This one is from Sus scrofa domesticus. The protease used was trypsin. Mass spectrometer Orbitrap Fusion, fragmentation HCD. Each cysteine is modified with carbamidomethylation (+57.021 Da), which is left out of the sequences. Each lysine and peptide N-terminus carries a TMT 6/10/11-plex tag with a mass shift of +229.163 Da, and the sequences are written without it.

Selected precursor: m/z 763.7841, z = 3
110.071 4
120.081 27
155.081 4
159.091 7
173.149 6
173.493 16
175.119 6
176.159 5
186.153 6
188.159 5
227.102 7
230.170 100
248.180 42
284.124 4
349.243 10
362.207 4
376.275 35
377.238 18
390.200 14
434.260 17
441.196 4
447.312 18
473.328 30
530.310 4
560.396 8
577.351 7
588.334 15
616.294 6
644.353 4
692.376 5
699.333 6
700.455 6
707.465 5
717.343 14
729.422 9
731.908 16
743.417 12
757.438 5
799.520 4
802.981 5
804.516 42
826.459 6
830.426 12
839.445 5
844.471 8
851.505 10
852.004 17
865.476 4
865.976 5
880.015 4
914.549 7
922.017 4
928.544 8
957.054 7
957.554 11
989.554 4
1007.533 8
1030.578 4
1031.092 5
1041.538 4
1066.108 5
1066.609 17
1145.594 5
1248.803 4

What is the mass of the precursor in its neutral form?
With 1.00728 as the proton mass, (m/z − 1.00728) × 3 = 2288.330 Da.

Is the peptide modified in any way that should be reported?
Negative.

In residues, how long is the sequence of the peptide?
Residues: 15.

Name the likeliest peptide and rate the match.
FGPGPPCVSKPFIAK
Match confidence: very strong, 99%
Alternative assignments: none

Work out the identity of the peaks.
- immonium F, 120.081
- tag ion, 230.170
- a1, 349.243
- y1, 376.275
- b1, 377.238
- b2, 434.260
- y2, 447.312
- y3, 560.396
- b4, 588.334
- y4, 707.465
- b10++, 743.417
- y10++, 802.981
- y5, 804.516
- y11++, 851.505
- y11++ isotope, 852.004
- b12++, 865.476
- b12++ isotope, 865.976
- y12++, 880.015
- b13++, 922.017
- y13++, 928.544
- y14++, 957.054
- y14++ isotope, 957.554
- b8, 1041.538
- y7, 1248.803

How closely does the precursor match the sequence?
Calculated m/z 763.7847 implies an error of -0.8 ppm.

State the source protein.
Titin (A0A480SN35), residues 9658 to 9672; number of other genes with the same peptide: 18.

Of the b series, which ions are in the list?
b1, b2, b4, b8, b10, b12 and b13.

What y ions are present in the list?
y1, y2, y3, y4, y5, y7, y10, y11, y12, y13 and y14.